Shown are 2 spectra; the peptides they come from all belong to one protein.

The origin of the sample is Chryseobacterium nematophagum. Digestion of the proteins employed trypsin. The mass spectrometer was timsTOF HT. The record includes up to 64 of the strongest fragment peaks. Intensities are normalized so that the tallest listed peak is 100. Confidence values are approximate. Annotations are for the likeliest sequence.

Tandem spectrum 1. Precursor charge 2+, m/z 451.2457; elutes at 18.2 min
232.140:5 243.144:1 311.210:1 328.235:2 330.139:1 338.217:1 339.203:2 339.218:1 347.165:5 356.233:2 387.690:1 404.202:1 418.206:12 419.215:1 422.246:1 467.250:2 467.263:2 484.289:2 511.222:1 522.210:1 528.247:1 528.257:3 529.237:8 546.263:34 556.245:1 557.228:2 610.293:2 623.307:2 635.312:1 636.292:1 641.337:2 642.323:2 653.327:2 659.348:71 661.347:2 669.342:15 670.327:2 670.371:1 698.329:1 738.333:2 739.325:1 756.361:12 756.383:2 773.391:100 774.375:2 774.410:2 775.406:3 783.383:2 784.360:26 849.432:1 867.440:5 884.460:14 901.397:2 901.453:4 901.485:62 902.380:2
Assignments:
y7: 773.391
y6: 659.348
parent: 901.485
y5: 546.263
y4: 418.206
y7-NH3: 756.361
y5-NH3: 529.237
y3: 347.165
y2: 232.140
y5-H2O: 528.257
a3: 328.235
y6-NH3: 642.323
b3: 356.233
b4: 484.289
y6-H2O: 641.337
b6-NH3: 653.327
b4-NH3: 467.263
b3-NH3: 339.203
b2: 243.144
b3-H2O: 338.217
y3-NH3: 330.139
Likeliest peptide: KNIQADGR [0.99]

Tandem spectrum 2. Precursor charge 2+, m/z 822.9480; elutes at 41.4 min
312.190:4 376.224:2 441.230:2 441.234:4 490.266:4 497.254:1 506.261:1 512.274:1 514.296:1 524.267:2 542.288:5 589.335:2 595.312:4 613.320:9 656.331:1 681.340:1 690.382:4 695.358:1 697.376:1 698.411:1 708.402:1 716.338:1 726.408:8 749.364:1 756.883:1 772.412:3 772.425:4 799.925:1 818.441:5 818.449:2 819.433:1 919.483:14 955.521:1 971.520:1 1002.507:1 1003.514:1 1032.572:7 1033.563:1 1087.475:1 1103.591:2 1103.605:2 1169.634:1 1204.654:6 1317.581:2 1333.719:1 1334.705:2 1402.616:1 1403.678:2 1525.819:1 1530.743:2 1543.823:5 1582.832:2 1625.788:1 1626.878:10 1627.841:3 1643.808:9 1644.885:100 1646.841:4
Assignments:
parent: 1644.885
y9: 919.483
b6: 613.320
b7: 726.408
y10: 1032.572
y12: 1204.654
b5: 542.288
y8: 818.441
y15: 1543.823
b3: 312.190
y5: 490.266
b4: 441.234
y7: 690.382
y15 2+: 772.425
b6-H2O: 595.312
y6: 589.335
y4: 376.224
b5-H2O: 524.267
y11: 1103.605
y13: 1333.719
a7: 698.411
int. PLETA: 512.274
b7-H2O: 708.402
y15-H2O: 1525.819
b9: 955.521
Likeliest peptide: TPLETAITQTVNGTAK [0.99]

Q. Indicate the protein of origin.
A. RHS repeat protein (D1632_15390, A0A3M7L862).

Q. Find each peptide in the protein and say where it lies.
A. KNIQADGR (793-800), TPLETAITQTVNGTAK (825-840).

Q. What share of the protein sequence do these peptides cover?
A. The covered part amounts to 24 of 1014 residues (2%).